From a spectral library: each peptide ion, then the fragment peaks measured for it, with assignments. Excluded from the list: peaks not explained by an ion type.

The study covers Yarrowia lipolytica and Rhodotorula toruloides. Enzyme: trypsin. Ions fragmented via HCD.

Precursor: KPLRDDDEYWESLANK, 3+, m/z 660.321
129.1013[548] y1-H2O
130.0854[106] y1-NH3
136.0748[287] immonium Y
147.1121[144] y1
159.0908[390] immonium W
245.0768[149] int DE
261.1548[224] y2
332.1912[99] y3
420.7146[123] b7²⁺
485.2323[163] b8²⁺
532.3096[195] y5
566.7673[209] b9²⁺
654.6470[209] prec-NH3³⁺
712.3246[89] int PLRDDD
767.8392[151] b12²⁺
840.4224[158] b7
847.4248[312] y7
859.9061[91] b14²⁺
877.4143[96] y14²⁺
916.9282[122] b15²⁺
925.9281[1000] y15²⁺
969.4580[280] b8
1104.5319[95] a9
1132.5240[414] b9
Confidence: 99%

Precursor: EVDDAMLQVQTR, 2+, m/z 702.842
175.1190[56] y1
201.1228[585] a2
211.1073[159] b2-H2O
229.1178[140] b2
231.0594[94] int DD
276.1662[149] y2
302.0987[151] int DDA
326.1345[116] b3-H2O
401.1633[49] int VDDA
404.2253[290] y3
433.1395[42] int DDAM
441.1621[371] b4-H2O
503.2935[419] y4
512.1985[472] b5-H2O
530.2126[99] b5
614.3231[47] y5-NH3
631.3523[802] y5
643.2412[109] b6-H2O
727.4135[50] y6-NH3
744.4357[1000] y6
756.3212[42] b7-H2O
858.4419[56] y7-NH3
875.4771[841] y7
946.5115[377] y8
1061.5414[299] y9
1176.5670[908] y10
Confidence: 99%

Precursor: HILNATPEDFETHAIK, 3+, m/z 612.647
110.0703[266] immonium H
120.0795[98] immonium F
129.1018[74] y1-H2O
130.0853[44] y1-NH3
147.1116[103] y1
199.1064[133] int TP
223.1541[307] a2
227.1011[189] int PE
228.1326[68] int LN
251.1491[300] b2
260.1953[40] y2
299.1708[51] int LNA
316.6782[147] b6-H2O²⁺
325.6856[66] b6²⁺
331.2353[44] y3
342.1293[182] int PED
346.2241[91] b3-H2O
364.2328[126] b3
423.2262[73] y7²⁺
468.2910[82] y4
478.2766[238] b4
480.7435[66] y8²⁺
521.3198[70] a5
549.3143[662] b5
569.3391[144] y5
584.7853[64] y10-H2O²⁺
593.7902[921] y10²⁺
606.6433[125] prec-H2O³⁺
622.3672[51] a6
632.3497[341] b6-H2O
644.3162[57] y11²⁺
650.3608[329] b6
698.3803[111] y6
753.3552[62] b13²⁺
788.8715[52] b14²⁺
793.3988[54] y14²⁺
845.4486[207] y7
960.4767[457] y8
991.4839[92] b9
1071.5032[47] y9-H2O
1089.5184[232] y9
1186.5740[1000] y10
Confidence: 99%